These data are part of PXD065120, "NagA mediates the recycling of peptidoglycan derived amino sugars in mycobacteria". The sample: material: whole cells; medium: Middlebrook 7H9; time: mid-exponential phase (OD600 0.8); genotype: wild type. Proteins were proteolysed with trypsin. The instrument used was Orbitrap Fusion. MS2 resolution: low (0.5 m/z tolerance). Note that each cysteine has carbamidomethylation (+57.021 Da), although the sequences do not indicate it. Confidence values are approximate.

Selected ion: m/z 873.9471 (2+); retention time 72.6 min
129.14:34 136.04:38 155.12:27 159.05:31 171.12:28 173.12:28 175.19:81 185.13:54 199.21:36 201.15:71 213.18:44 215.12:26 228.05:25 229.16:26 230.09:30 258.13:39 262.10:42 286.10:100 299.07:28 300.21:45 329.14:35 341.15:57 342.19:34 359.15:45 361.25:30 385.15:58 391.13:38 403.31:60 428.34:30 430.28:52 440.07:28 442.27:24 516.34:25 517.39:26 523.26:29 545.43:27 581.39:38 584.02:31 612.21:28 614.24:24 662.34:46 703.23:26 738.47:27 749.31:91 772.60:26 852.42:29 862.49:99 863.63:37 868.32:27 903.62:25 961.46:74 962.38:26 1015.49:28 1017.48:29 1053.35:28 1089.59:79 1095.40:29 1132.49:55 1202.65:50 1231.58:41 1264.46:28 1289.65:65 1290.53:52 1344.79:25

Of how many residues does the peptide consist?
Length: 17 residues.

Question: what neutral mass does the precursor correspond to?
Multiplying (m/z − 1.00728) by 2 gives a neutral mass of 1745.880 Da.

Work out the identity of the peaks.
a2 173.12 | y1 175.19 | b2 201.15 | y2 262.10 | b4-H2O 341.15 | b4 359.15 | y3 391.13 | a5 430.28 | y10 2+ or b6 545.43 | y6 662.34 | y7 749.31 | y8 862.49 | y8 13C 863.63 | y9 961.46 | y9 13C 962.38 | y10 1089.59 | y11 1202.65 | y12 1289.65 | y12 13C 1290.53

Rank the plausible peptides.
* AETGVSLQVLSGVDESR (prob. 98%)

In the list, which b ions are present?
b2 and b4.

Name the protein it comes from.
Exopolyphosphatase 1 (MSMEI_0916, I7G2R8), residues 98 to 114 (not unique: other genes encoding it, 1).